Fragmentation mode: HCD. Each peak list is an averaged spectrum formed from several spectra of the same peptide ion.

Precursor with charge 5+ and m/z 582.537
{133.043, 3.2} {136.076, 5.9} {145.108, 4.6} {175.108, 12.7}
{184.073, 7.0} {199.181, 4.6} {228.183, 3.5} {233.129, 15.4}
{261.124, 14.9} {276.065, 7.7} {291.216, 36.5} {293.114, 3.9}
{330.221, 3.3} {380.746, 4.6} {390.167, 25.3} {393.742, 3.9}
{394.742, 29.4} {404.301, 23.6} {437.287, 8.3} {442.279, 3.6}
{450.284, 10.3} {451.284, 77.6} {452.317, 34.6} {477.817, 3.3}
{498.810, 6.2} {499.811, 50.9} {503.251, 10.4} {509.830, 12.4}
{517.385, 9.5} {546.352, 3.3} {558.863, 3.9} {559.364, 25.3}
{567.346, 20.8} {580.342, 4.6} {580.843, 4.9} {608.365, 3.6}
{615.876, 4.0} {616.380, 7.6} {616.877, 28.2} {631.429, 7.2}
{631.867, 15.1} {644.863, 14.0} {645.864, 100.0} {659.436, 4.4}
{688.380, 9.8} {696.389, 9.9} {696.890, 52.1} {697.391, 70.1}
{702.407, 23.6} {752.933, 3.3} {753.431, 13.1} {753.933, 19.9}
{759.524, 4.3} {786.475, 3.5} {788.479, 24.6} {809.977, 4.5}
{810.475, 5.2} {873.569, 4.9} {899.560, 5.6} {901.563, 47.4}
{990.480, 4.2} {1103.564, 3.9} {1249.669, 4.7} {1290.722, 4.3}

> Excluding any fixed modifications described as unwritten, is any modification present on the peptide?
Yes, it is modified: an iTRAQ 4-plex tag on the N-terminus, an iTRAQ 4-plex tag on K2, carbamidomethylation on C11, an iTRAQ 4-plex tag on K15 and an iTRAQ 4-plex tag on K19.

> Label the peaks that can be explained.
imm(C(cam)) at 133.043; imm(Y) at 136.076; cleaved tag at 145.108; int PY-CO at 233.129; int PY at 261.124; int C[+57.0215]D at 276.065; y1 at 291.216; int YE at 293.114; b3 2+ at 330.221; int PYE at 390.167; b4 2+ at 394.742; y2 at 404.301; b5-H2O 2+ at 442.279; b5 2+ at 451.284; y5 2+ at 452.317; b6 2+ at 499.811; int ELPY at 503.251; y6 2+ at 509.830; y3 at 517.385; b2 at 546.352; y7 2+ at 559.364; y8-NH3 2+ at 608.365; y8 2+ at 616.877; y4 at 631.429; b8 2+ at 645.864; b3 at 659.436; y9-NH3 2+ at 688.380; y9 2+ at 696.890; y9 2+ isotope at 697.391; b9 2+ at 702.407; y10 2+ at 753.431; y10 2+ isotope at 753.933; b4 at 788.479; y11 2+ at 809.977; y11 2+ isotope at 810.475; a5 at 873.569; b5 at 901.563; b8 at 1290.722

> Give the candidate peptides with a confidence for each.
[+144.1021]-EK[+144.1021]LELPYELLC[+57.0215]DVDK[+144.1021]NLLK[+144.1021]
ID confidence: confident, 99%